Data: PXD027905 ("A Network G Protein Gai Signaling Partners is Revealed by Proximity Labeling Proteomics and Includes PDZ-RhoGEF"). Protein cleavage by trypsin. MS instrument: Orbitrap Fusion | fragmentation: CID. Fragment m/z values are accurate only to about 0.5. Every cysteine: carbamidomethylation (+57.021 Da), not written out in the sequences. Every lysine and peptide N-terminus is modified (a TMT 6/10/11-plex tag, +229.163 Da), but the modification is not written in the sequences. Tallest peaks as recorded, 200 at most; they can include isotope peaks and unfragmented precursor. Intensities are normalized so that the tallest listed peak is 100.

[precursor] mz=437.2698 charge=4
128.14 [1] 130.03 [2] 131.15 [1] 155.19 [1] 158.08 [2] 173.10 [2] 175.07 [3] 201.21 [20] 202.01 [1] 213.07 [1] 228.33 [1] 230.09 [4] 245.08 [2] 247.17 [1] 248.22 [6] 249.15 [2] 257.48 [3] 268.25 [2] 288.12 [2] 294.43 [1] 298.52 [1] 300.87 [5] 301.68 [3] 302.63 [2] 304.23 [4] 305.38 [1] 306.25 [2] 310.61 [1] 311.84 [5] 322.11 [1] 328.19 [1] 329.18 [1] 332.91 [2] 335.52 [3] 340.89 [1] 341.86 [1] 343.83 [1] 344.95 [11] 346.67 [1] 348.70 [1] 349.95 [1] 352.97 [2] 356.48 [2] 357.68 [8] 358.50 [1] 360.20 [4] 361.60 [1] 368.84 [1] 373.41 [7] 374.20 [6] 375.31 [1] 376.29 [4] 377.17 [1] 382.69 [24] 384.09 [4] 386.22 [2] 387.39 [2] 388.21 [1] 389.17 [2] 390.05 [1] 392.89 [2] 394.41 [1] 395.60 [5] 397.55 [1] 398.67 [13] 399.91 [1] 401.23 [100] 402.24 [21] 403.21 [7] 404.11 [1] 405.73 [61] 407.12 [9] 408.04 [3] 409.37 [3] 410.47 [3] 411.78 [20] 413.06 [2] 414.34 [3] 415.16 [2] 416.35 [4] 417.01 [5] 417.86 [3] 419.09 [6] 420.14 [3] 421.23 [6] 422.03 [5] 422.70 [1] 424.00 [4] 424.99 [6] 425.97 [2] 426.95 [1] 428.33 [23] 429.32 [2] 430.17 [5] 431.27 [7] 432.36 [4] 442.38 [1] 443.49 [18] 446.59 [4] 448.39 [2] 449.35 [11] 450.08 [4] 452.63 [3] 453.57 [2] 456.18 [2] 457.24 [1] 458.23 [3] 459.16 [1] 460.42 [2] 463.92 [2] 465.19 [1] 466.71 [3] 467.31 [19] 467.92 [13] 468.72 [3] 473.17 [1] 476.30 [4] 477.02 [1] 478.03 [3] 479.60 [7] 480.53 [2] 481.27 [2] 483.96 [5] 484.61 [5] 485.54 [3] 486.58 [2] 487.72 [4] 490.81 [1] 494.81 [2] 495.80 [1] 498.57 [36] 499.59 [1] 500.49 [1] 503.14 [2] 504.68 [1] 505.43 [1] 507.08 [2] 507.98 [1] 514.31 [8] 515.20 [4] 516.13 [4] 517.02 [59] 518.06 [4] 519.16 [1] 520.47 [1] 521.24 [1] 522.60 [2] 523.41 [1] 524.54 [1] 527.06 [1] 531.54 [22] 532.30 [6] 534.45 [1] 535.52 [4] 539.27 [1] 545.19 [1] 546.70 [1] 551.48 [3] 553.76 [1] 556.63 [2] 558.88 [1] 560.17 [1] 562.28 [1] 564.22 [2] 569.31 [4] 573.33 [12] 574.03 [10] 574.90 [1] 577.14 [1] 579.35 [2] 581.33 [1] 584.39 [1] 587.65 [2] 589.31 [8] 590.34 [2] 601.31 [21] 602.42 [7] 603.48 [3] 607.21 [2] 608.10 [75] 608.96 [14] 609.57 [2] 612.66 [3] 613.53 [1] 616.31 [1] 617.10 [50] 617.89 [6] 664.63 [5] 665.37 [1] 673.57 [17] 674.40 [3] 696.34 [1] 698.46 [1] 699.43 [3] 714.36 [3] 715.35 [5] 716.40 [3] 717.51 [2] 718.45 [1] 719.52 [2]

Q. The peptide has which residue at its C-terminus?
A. Arginine, symbol R.

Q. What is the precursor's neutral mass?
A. The expression (m/z − 1.00728) × 4 evaluates to 1745.050 Da.

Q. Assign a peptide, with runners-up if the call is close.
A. RPLHTVVLSLPER 99%

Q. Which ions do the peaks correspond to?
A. 175.07: y1 | 201.21: y3++ | 304.23: y2 | 344.95: b7+++ | 357.68: y6++ | 382.69: b8+++ | 386.22: b1 | 401.23: y3 | 402.24: y3 isotope | 407.12: y7++ | 411.78: b9+++ | 467.31: b6++ | 514.31: y4 | 517.02: b7++ | 573.33: b8++ | 601.31: y5 | 602.42: y5 isotope | 608.10: b9-H2O++ | 617.10: b9++ | 673.57: b10++ | 714.36: y6

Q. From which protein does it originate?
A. Cerebral cavernous malformations 2 protein (CCM2, Q9BSQ5), residues 40 to 52.

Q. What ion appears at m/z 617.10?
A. At m/z 617.10 the ion is b9++, which denotes the first 9 residues (RPLHTVVLS), charge 2+.